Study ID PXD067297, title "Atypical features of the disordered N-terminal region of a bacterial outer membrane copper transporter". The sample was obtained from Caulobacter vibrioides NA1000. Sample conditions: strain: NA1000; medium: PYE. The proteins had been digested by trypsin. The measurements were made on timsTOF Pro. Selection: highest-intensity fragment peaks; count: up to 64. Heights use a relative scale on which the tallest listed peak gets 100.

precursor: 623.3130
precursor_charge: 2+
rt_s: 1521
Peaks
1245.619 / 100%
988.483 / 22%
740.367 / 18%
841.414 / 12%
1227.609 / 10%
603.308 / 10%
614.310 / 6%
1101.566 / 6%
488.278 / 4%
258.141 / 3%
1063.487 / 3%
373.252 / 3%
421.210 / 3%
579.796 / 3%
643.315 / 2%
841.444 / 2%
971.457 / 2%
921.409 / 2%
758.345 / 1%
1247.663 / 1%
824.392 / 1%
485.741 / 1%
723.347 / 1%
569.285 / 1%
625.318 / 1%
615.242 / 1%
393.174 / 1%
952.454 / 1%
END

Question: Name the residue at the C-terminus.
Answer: Arginine (R).

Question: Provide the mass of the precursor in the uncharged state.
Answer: Neutral mass = 2 × (m/z − 1.00728) = 1244.611 Da.

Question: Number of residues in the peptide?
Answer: Its length is 11 residues.

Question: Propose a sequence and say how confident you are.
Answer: SGIFTHDDVVR
Match confidence: 99%

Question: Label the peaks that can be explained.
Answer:
mz,ion
258.14,b3
373.25,y3
421.21,y7^2+
485.74,y8-H2O^2+
488.28,y4
579.80,y10^2+
603.31,y5
614.31,precursor-H2O^2+
643.32,b6
723.35,y6-NH3
740.37,y6
758.35,b7
824.39,y7-NH3
841.41,y7
971.46,y8-NH3
988.48,y8
1101.57,y9
1245.62,precursor

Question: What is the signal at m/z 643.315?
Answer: m/z 643.315 is b6: the first 6 residues (SGIFTH), charge 1+.

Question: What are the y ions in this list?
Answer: y3, y4, y5, y6, y7, y8, y9 and y10.

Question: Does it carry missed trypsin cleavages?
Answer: Missed sites: 0.